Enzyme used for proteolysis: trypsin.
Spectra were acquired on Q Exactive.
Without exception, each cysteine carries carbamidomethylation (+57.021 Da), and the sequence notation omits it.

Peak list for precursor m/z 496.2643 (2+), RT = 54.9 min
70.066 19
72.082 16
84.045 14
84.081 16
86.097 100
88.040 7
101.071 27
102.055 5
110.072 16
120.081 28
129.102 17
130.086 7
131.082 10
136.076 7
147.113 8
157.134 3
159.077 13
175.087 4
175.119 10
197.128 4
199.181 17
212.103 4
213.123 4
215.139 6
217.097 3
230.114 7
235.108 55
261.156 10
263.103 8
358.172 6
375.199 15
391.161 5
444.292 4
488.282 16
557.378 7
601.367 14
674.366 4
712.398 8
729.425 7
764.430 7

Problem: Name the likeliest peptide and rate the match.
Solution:
#1 DFQIINGGK [0.99]

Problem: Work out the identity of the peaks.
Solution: 84.045 imm(Q-NH3); 84.081 imm(K-NH3); 86.097 imm(L/I); 88.040 a1; 101.071 imm(Q); 120.081 imm(F); 129.102 y1-H2O; 130.086 y1-NH3; 147.113 y1; 235.108 a2; 261.156 y3; 263.103 b2; 358.172 y4-NH3; 375.199 y4; 391.161 b3; 488.282 y5; 601.367 y6; 712.398 y7-NH3; 729.425 y7

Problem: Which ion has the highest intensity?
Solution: It is imm(L/I) at m/z 86.097: the immonium ion of leucine or isoleucine.

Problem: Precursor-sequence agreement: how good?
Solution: Theoretical m/z 496.2640; mass error +0.6 ppm.

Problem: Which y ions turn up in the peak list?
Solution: y1, y3, y4, y5, y6 and y7.